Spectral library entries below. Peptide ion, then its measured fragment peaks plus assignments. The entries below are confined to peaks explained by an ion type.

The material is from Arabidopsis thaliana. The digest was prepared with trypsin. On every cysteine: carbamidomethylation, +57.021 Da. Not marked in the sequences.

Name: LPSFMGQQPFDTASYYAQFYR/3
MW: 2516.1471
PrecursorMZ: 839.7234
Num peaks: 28
175.12 26 y1
217.13 25 PF-CO internal
235.11 9 SF internal
245.13 11 PF internal
314.15 11 PSF-H2O internal
332.16 9 PSF internal
338.18 14 y2
360.16 44 PFD internal
461.20 9 PFDT internal
463.20 12 PSFM internal
485.25 23 y3
558.27 9 b5-H2O
576.28 12 b5
613.31 25 y4
648.28 11 PSFMGQ internal
684.34 68 y5
761.36 24 b7
847.41 86 y6
871.41 12 b8-H2O
872.40 16 b8-NH3
889.42 88 b8
1010.47 46 y7
1097.50 100 y8
1168.54 21 y9
1248.57 8 b11
1269.58 22 y10
1384.61 21 y11
1489.68 9 b14-H2O
Probability: 99%

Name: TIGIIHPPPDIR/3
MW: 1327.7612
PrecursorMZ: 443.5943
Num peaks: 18
175.12 25 y1
187.14 100 a2
201.12 8 DI-CO internal
215.14 8 b2
223.15 4 IH-CO internal
229.12 5 DI internal
251.15 5 IH internal
288.20 55 y2
347.70 8 y6 2+
407.19 15 PPPD internal
416.23 8 y7 2+
421.26 16 GIIH internal
500.28 5 y4
557.82 19 y10 2+
597.34 11 y5
677.36 4 y6-NH3
694.39 76 y6
831.45 6 y7
Probability: 99%

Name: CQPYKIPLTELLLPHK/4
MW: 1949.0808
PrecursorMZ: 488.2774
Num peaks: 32
147.11 8 y1
183.15 27 IP-CO internal
211.14 17 IP internal
233.13 8 PY-CO internal
235.12 35 PH internal
261.12 8 PY internal
266.16 10 y2-H2O
272.07 8 b2-NH3
284.17 29 y2
289.10 52 b2
312.19 9 PLT internal
363.21 14 y3-H2O
381.22 100 y3
387.57 9 y10 3+
389.22 36 PYK internal
441.23 11 PLTE internal
494.31 36 y4
502.30 12 PYKI internal
549.21 11 b4
554.32 16 PLTEL internal
554.67 11 y14 3+
571.85 8 y10-H2O 2+
580.85 37 y10 2+
606.81 12 b10-H2O 2+
607.39 26 y5
615.81 20 b10 2+
667.40 11 PLTELL internal
720.48 13 y6
790.39 15 b6
849.52 9 y7
950.57 24 y8
1230.62 8 b10
Probability: 99%

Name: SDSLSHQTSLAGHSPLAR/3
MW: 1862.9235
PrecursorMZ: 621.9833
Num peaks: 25
175.12 29 y1
203.07 35 b2
225.10 25 SH internal
272.09 18 b3-H2O
290.10 38 b3
340.69 35 y6 2+
369.21 18 y7 2+
404.72 18 y8 2+
456.29 100 y4
543.32 96 y5
554.63 47 y16 3+
555.30 31 y11 2+
615.98 58 precursor-H2O 3+
661.31 18 b13 2+
680.38 21 y6
687.86 44 y13 2+
704.83 24 b14 2+
722.37 17 y14-H2O 2+
731.38 63 y14 2+
737.40 63 y7
808.44 46 y8
831.44 22 y16 2+
943.41 19 b9
1109.60 22 y11
1184.55 26 b12
Probability: 99%